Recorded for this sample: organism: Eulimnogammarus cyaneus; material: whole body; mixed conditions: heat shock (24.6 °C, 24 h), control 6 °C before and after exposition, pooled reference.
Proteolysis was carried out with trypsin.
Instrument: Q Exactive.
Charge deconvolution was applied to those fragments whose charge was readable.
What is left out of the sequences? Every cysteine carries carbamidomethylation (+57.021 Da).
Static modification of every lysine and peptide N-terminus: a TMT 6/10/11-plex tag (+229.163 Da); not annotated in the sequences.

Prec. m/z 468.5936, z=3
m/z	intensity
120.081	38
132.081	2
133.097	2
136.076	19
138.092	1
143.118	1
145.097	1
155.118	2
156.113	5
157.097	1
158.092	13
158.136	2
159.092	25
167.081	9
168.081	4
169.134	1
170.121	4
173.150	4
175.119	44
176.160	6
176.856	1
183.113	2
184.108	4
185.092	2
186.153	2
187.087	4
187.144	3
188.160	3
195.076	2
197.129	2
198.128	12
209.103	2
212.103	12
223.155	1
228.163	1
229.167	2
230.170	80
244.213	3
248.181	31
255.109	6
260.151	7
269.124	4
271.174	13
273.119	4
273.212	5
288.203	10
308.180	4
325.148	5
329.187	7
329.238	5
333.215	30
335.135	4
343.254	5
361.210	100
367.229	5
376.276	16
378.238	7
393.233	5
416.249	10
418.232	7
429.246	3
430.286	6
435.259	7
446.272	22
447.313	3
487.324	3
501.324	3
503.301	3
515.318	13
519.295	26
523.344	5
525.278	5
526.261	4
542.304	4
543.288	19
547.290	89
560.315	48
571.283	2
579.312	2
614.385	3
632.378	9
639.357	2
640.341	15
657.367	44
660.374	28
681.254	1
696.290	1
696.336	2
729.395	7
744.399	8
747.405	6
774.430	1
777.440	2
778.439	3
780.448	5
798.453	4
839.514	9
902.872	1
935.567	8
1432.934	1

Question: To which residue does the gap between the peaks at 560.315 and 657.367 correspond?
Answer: Between the peaks lies a gap of 97.052, matching proline (P), for which the residue mass is 97.053.

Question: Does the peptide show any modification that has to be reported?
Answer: No, none to report.

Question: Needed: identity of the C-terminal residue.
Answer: Arginine, symbol R.

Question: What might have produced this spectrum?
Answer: MWLSPNGTIR
Chance of being right: 0.99

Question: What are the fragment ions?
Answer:
| m/z | ion |
|---|---|
| 175.12 | y1+ |
| 288.20 | y2+ |
| 446.27 | y4+ |
| 560.32 | y5+ |
| 657.37 | y6+ |
| 329.19 | y6++ |
| 744.40 | y7+ |
| 429.25 | y8++ |
| 361.21 | b1+ |
| 547.29 | b2+ |
| 660.37 | b3+ |
| 747.41 | b4+ |
| 158.09 | y1-NH3+ |
| 271.17 | y2-NH3+ |
| 542.30 | y5-H2O+ |
| 543.29 | y5-NH3+ |
| 639.36 | y6-H2O+ |
| 640.34 | y6-NH3+ |
| 729.40 | b4-H2O+ |
| 333.22 | a1+ |
| 519.30 | a2+ |
| 632.38 | a3+ |
| 157.10 | int(SP-CO) |
| 167.08 | int(SP-H2O) |
| 184.11 | int(PN-CO) |
| 185.09 | int(SP) |
| 212.10 | int(PN) |
| 255.11 | int(NGT-H2O) |
| 269.12 | int(PNG) |
| 273.12 | int(NGT) |
| 159.09 | W immonium |
| 230.17 | tag ion |

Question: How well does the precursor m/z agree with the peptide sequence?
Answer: m/z calculated: 468.5937. Resulting error: -0.3 ppm.

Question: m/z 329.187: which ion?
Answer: m/z 329.187, ion y6++, the last 6 residues (PNGTIR), charge 2+.